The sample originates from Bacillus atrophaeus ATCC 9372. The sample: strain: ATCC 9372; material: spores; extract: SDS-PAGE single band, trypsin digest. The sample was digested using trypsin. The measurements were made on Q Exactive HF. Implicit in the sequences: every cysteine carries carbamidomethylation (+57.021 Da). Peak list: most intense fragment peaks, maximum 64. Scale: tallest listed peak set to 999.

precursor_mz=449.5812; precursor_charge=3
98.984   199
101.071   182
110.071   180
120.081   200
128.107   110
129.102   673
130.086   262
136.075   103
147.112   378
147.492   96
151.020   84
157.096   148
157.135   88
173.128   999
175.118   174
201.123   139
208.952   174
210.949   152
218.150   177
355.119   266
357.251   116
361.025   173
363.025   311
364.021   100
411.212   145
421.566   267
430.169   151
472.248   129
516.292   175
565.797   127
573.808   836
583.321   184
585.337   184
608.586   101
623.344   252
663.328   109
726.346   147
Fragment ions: 101.071 imm. Q; 129.102 y1-H2O; 130.086 y1-NH3; 147.112 y1; 173.128 a2; 201.123 b2; 218.150 y2; 472.248 b4; 516.292 y9++; 573.808 y10++; 585.337 b5; 623.344 y11++; 663.328 y6
Putative peptide: TVDRIVQETSAK, probability 99%
Mods: none
Chemical formula: C56H99N17O21
Precursor error: +1.2 ppm
Share of listed intensity explained: 54%
Bonds covered: 8 of 11
Order not shown by the fragments: Q7-S10